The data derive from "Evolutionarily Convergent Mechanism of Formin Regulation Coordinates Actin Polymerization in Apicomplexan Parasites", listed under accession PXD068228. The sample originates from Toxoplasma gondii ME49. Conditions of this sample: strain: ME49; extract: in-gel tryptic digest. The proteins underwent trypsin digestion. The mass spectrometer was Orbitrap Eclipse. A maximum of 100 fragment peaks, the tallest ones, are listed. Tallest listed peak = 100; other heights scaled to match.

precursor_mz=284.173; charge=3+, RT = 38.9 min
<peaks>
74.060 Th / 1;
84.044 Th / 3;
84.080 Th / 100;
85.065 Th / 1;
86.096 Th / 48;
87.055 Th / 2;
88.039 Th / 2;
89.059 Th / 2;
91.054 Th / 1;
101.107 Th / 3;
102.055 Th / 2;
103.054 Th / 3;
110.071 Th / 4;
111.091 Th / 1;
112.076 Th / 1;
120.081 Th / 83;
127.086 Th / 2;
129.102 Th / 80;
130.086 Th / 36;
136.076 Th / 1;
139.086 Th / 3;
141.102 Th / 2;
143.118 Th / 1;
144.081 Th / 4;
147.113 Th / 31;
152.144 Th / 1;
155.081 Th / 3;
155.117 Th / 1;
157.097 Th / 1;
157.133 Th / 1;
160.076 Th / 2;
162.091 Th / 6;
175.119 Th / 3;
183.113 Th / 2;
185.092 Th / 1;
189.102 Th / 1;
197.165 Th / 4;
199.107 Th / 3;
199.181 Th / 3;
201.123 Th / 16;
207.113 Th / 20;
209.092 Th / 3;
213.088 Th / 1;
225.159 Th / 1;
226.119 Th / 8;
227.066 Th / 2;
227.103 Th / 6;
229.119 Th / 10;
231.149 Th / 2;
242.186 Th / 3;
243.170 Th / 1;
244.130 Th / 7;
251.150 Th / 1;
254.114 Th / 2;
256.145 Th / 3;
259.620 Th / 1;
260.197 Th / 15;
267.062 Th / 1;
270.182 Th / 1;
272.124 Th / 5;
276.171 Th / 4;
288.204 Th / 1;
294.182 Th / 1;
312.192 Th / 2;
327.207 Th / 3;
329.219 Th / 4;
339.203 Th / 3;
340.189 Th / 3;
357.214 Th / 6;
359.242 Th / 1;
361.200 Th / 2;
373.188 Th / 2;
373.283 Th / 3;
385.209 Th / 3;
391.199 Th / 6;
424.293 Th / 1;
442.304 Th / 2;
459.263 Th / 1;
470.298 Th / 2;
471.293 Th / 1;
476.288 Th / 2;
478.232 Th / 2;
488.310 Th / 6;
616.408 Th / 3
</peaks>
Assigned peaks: 147.113 [y1]; 74.060 [y1^2+]; 260.197 [y2]; 373.283 [y3]; 488.310 [y4]; 616.408 [y5]; 478.232 [b4]; 129.102 [y1-H2O]; 130.086 [y1-NH3]; 242.186 [y2-H2O]; 243.170 [y2-NH3]; 470.298 [y4-H2O]; 207.113 [a2]; 357.214 [int KDL]; 391.199 [int FKD]; 84.080 [immonium K-NH3]; 86.096 [immonium L/I]; 88.039 [immonium D]; 101.107 [immonium K]; 120.081 [immonium F]
Leading candidate: SFKDLLK
Match confidence: confident
Elemental formula: C40H67N9O11
Matched intensity: 72%
Taxon: Toxoplasma gondii
Observed mass: 849.497 Da